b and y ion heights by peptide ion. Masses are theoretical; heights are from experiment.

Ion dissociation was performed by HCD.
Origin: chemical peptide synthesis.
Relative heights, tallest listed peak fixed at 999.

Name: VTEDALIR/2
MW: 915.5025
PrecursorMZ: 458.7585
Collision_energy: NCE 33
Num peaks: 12
175.119 287 y1
201.123 314 b2
236.666 4 y4^2
288.203 107 y2
401.287 100 y3
409.224 8 y7^2
445.193 6 b4
472.324 572 y4
516.230 4 b5
587.351 582 y5
716.394 999 y6
817.441 846 y7

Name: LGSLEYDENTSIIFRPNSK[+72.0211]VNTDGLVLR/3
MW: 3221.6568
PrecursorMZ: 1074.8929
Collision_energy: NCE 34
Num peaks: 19
171.113 194 b2
175.119 676 y1
258.145 634 b3
288.203 313 y2
371.229 105 b4
387.271 122 y3
557.377 776 y5
820.958 126 y14^2
894.492 254 y15^2
951.034 346 y16^2
1051.092 378 y18^2
1101.616 312 y19^2
1158.637 328 y20^2
1223.158 444 y21^2
1280.672 643 y22^2
1362.204 999 y23^2
1418.704 288 b25^2
1426.725 547 y24^2
1484.807 252 y13

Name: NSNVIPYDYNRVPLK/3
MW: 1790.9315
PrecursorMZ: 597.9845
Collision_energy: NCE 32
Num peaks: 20
147.113 279 y1
202.082 555 b2
260.197 16 y2
316.125 190 b3
357.250 251 y3
415.194 156 b4
445.266 20 y7^2
502.780 44 y8^2
528.278 31 b5
584.311 61 y9^2
612.419 38 y5
625.330 18 b6
632.838 999 y10^2
689.380 273 y11^2
726.462 78 y6
738.914 10 y12^2
795.936 37 y13^2
889.525 31 y7
1004.552 42 y8
1264.668 263 y10

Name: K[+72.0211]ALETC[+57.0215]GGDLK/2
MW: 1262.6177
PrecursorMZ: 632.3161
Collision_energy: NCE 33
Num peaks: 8
147.113 657 y1
260.197 772 y2
272.160 999 b2
375.224 82 y3
385.245 859 b3
432.245 110 y4
489.267 355 y5
514.287 82 b4

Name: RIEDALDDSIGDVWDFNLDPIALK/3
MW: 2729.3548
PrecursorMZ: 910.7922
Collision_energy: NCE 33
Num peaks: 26
147.113 279 y1
260.197 177 y2
331.234 256 y3
349.695 46 b6^2
464.722 49 b8^2
508.238 89 b9^2
514.262 215 b4
541.371 930 y5
585.299 146 b5
656.398 227 y6
698.383 245 b6
769.482 134 y7
793.378 90 b14^2
813.410 333 b7
883.525 197 y8
928.437 322 b8
1015.469 670 b9
1030.593 256 y9
1073.539 54 y19^2
1128.553 220 b10
1145.620 363 y10
1185.575 64 b11
1300.602 999 b12
1331.699 386 y11
1399.670 349 b13
1602.816 50 y14

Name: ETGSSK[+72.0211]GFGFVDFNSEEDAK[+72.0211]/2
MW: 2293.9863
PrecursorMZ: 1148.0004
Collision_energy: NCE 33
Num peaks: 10
663.283 231 y5
750.315 500 y6
864.358 484 y7
1011.427 727 y8
1126.453 999 y9
1225.522 443 y10
1372.590 312 y11
1429.612 691 y12
1576.680 310 y13
1633.702 293 y14

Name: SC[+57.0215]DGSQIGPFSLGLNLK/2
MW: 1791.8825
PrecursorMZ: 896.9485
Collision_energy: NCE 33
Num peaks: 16
147.113 190 y1
248.070 161 b2
260.197 76 y2
363.097 154 b3
374.240 172 y3
420.118 49 b4
487.324 67 y4
507.150 64 b5
544.345 349 y5
635.209 67 b6
657.429 86 y6
744.461 128 y7
988.583 279 y9
1045.604 999 y10
1158.688 249 y11
1430.800 86 y14

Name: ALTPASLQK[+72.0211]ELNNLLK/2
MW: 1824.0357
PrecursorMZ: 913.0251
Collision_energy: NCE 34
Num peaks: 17
147.113 409 y1
185.128 982 b2
260.197 433 y2
286.176 441 b3
373.281 100 y3
383.229 82 b4
487.324 181 y4
601.367 459 y5
714.451 471 y6
770.441 771 y13^2
843.493 530 y7
1043.609 928 y8
1171.668 733 y9
1284.752 461 y10
1371.784 822 y11
1442.821 305 y12
1539.874 999 y13